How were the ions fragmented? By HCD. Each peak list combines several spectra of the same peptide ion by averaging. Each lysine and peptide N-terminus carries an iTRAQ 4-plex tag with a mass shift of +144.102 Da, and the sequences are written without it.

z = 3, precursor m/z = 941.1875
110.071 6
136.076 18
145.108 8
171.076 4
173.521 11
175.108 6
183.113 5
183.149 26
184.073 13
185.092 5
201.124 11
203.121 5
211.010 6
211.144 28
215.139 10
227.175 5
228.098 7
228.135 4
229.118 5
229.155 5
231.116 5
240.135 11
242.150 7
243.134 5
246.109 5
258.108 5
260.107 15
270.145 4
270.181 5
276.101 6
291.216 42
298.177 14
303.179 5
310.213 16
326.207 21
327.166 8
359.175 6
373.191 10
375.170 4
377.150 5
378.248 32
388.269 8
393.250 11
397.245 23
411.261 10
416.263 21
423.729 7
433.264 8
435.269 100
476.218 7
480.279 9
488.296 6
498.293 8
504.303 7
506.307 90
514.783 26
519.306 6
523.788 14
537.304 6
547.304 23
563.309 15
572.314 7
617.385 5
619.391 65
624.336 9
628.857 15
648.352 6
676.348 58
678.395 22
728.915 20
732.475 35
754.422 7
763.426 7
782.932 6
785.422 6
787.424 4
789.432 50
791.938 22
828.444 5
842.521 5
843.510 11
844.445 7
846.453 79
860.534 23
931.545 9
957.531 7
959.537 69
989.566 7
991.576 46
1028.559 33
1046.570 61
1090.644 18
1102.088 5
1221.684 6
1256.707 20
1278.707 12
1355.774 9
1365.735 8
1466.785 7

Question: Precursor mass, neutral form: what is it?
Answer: 2820.541 Da = 3 × (m/z − 1.00728).

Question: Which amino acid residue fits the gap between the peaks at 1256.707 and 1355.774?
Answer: Spacing 99.067 -> valine (V), residue mass 99.068.

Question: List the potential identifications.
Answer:
  GTLMELGISPIVTSGMVMQLLAGSK - high

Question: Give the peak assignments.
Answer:
145.11: intact tag
183.11: IS-H2O internal
183.15: PI-CO internal
185.09: SP internal
201.12: IS internal
203.12: MV-CO internal
211.14: PI internal
215.14: TL internal
227.18: LL internal
228.10: TSG-H2O internal
231.12: MV internal
242.15: QL internal
243.13: EL internal
246.11: TSG internal
260.11: MQ internal
276.10: SGM internal
291.22: y1
298.18: ISP internal
303.18: b2
310.21: PIV internal
359.18: VMQ internal
373.19: MQL internal
375.17: SGMV internal
377.15: TSGM internal
378.25: y2
388.27: a3
397.25: SPIV internal
411.26: ISPI internal
416.26: b3
435.27: y3
488.30: y4-H2O
498.29: PIVTS internal
506.31: y4
519.31: a4
547.30: b4
619.39: y5
648.35: a5
676.35: b5
732.48: y6
789.43: b6
828.44: b7-H2O
842.52: y7-H2O
843.51: y7-NH3
846.45: b7
860.53: y7
931.55: a8
959.54: b8
991.58: y8
1028.56: b9-H2O
1046.57: b9
1090.64: y9
1221.68: y10
1256.71: b11
1278.71: y11
1355.77: b12
1365.74: y12
1466.79: y13